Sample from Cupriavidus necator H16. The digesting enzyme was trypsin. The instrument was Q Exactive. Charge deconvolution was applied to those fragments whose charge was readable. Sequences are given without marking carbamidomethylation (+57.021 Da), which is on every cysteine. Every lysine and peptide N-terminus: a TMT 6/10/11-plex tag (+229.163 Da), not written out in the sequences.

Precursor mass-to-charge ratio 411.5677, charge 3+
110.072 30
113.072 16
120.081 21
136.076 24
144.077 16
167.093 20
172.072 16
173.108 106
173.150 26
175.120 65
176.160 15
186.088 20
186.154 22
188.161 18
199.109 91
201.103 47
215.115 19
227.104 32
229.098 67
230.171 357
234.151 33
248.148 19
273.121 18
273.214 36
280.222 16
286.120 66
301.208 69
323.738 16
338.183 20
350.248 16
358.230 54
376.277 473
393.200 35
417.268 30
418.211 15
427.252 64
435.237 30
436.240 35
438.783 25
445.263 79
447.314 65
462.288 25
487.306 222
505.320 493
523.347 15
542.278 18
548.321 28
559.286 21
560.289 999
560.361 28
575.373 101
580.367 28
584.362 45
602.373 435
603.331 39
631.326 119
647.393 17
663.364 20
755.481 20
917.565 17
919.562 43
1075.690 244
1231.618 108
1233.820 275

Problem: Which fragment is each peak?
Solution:
  376.277 y1
  505.320 y2
  602.373 y3
  301.208 b1
  358.230 b2
  445.263 b3
  560.289 b4
  631.326 b5
  487.306 y2-H2O
  584.362 y3-H2O
  427.252 b3-H2O
  542.278 b4-H2O
  273.214 a1
  417.268 a3
  603.331 a5
  199.109 internal PE-CO
  227.104 internal PE
  230.171 tag ion

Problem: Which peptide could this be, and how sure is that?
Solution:
  AGSDAPEK (99%)

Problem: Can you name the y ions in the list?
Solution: y1, y2 and y3.

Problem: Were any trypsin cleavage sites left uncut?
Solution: None.

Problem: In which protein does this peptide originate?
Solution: ABC-type transporter, periplasmic component: NitT family (H16_A0359, Q0KER1), residues 58 to 65.

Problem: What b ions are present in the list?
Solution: b1, b2, b3, b4 and b5.